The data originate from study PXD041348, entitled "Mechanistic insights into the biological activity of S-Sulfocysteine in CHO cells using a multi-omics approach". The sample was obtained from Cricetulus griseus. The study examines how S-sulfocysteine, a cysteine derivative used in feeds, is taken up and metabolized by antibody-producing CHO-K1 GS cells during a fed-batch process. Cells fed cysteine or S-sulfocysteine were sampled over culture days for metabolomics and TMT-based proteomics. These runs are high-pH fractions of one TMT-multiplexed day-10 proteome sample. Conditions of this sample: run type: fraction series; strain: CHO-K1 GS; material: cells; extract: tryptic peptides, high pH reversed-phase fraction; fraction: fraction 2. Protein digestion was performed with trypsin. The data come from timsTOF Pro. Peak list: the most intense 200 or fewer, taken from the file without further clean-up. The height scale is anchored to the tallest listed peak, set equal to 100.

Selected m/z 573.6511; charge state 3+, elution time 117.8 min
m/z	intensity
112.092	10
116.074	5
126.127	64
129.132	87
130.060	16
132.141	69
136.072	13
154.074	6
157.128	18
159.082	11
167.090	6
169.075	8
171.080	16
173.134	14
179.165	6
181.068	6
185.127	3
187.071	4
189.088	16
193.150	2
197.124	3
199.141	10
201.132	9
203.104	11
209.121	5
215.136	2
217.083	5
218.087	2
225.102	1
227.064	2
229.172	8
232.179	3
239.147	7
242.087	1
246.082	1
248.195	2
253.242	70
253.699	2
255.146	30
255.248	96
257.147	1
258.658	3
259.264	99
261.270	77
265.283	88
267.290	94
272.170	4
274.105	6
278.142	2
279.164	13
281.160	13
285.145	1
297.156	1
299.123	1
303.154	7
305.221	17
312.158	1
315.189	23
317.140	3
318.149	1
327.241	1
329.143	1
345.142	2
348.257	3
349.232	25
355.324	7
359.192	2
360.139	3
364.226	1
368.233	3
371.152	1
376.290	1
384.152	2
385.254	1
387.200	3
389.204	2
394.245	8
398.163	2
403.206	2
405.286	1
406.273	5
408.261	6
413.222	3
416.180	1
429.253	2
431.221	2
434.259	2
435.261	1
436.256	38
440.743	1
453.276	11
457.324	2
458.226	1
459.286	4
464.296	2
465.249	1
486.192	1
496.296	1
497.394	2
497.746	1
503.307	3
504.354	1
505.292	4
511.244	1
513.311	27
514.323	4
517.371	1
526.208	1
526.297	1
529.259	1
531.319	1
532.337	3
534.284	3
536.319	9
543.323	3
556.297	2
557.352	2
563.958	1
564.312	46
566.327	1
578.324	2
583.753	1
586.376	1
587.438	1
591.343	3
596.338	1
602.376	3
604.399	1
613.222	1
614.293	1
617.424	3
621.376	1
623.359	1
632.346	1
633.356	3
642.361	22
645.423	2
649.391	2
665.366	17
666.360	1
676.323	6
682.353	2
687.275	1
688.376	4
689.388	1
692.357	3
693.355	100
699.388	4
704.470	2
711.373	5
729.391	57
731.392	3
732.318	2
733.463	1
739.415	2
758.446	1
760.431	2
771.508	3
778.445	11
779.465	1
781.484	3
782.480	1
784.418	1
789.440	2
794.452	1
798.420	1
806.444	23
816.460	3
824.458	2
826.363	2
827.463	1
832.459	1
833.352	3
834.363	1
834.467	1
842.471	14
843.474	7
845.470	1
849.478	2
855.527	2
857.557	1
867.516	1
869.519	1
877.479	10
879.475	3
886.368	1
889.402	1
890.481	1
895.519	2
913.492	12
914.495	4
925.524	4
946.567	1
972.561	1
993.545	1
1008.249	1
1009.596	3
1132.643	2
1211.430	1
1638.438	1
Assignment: (+304.21)-MQELALSEGALPR
Probability correct: 99%
PTMs: a TMTpro tag on the N-terminus
Monoisotopic mass: 1717.9357 Da
Error: -2.5 ppm
Bonds covered: 10 of 12
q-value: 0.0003
Residues the ladder does not order: G9-A10, P12-R13
Annotated peaks: 272.170 [y2], 385.254 [y3], 513.311 [y5], 642.361 [y6], 729.391 [y7], 842.471 [y8], 913.492 [y9], 578.324 [y11 2+], 436.256 [b1], 564.312 [b2], 693.355 [b3], 806.444 [b4], 877.479 [b5], 255.146 [y2-NH3], 368.233 [y3-NH3], 496.296 [y5-NH3], 711.373 [y7-H2O], 824.458 [y8-H2O], 413.222 [y8-NH3 2+], 505.292 [y10-NH3 2+], 633.356 [y12-H2O 2+], 676.323 [b3-NH3], 972.561 [b6-H2O], 408.261 [a1], 536.319 [a2], 665.366 [a3], 778.445 [a4], 849.478 [a5], 274.105 [int SEG], 345.142 [int SEGA], 126.127 [tag reporter], 129.132 [tag reporter], 132.141 [tag reporter], 843.474 [y8 13C], 914.495 [y9 13C]